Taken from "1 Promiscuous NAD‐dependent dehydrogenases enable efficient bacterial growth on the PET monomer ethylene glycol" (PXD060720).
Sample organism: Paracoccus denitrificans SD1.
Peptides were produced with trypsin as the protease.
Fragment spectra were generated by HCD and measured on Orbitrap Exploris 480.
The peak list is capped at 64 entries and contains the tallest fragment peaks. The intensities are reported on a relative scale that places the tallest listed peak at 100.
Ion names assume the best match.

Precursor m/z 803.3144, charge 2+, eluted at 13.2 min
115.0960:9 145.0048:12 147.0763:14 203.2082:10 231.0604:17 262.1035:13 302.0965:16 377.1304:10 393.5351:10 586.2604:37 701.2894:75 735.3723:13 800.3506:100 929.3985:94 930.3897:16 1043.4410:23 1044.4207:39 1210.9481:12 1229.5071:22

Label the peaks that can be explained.
147.0763 y2 | 231.0604 internal DD | 262.1035 y3 | 302.0965 internal GED | 377.1304 y4 | 586.2604 b6 | 701.2894 b7 | 800.3506 b8 | 929.3985 b9 | 1043.4410 b10 | 1229.5071 b12

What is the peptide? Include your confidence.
{"GRGDAEDVENGEDDGA": "99%"}

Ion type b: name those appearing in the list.
b6, b7, b8, b9, b10 and b12.

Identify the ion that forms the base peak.
The identity of the m/z 800.3506 peak is b8: the first 8 residues (GRGDAEDV), charge 1+.